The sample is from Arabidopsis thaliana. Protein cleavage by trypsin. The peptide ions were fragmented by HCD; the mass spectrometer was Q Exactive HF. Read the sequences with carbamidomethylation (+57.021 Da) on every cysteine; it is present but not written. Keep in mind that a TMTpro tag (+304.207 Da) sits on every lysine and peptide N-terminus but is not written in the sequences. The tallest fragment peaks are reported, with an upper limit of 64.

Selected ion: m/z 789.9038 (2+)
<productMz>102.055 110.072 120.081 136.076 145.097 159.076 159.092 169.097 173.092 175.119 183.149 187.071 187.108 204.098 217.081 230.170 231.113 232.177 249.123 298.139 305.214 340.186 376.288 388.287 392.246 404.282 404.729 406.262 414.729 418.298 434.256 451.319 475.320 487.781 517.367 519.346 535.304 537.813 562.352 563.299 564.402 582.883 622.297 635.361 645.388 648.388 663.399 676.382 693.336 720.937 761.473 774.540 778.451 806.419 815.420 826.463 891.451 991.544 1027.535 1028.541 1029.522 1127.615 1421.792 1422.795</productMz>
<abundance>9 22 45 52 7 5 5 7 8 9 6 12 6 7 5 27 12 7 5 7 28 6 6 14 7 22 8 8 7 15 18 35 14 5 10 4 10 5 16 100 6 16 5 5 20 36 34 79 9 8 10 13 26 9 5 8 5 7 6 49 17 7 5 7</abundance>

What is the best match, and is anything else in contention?
VASTYSDVFTAN, 99%

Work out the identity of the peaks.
{"204.098": "y2", "404.282": "b1", "475.320": "b2", "562.352": "b3", "663.399": "b4", "826.463": "b5", "187.071": "y2-NH3", "645.388": "b4-H2O", "376.288": "a1", "120.081": "F immonium", "136.076": "Y immonium", "305.214": "tag ion"}

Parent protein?
Leucine aminopeptidase 1 (LAP1, P30184), residues 228 to 239; number of other genes with the same peptide: 2.

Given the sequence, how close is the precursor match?
Using the theoretical m/z of 789.9022, one obtains an error of +2.1 ppm.